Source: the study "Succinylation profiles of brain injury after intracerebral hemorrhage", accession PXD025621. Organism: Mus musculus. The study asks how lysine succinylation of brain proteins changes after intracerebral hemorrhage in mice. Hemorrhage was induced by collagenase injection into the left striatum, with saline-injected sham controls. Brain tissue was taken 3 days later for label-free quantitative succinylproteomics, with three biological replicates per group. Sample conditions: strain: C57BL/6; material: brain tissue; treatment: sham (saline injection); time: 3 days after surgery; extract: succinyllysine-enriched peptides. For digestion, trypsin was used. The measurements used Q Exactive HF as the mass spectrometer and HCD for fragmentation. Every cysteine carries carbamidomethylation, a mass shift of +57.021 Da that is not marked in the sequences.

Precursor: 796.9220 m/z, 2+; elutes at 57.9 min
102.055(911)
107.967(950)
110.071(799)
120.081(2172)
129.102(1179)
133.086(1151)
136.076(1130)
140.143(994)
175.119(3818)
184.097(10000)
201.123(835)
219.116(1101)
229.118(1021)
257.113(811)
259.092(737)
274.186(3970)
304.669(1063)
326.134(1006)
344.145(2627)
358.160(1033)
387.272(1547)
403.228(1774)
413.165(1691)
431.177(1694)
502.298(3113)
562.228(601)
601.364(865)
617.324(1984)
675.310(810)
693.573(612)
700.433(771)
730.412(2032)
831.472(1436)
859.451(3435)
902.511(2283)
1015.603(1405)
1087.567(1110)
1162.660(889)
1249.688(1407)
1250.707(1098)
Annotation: [(175.119, "y1"), (274.186, "y2"), (387.272, "y3"), (502.298, "y4"), (601.364, "y5"), (700.433, "y6"), (831.472, "y7"), (902.511, "y8"), (1015.603, "y9"), (1162.660, "y10"), (1249.688, "y11"), (344.145, "b2"), (431.177, "b3"), (326.134, "b2-H2O"), (413.165, "b3-H2O"), (201.123, "int. DI-CO"), (229.118, "int. DI"), (120.081, "imm. F")]
Proposed sequence: DK[+100.0160]SFLAMVVDIVR, 99%
Matched intensity: 48%; Backbone bonds with an ion: 11 of 12; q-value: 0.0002; From protein: Pyridoxal kinase (Pdxk, Q8K183); Position in protein: 87-99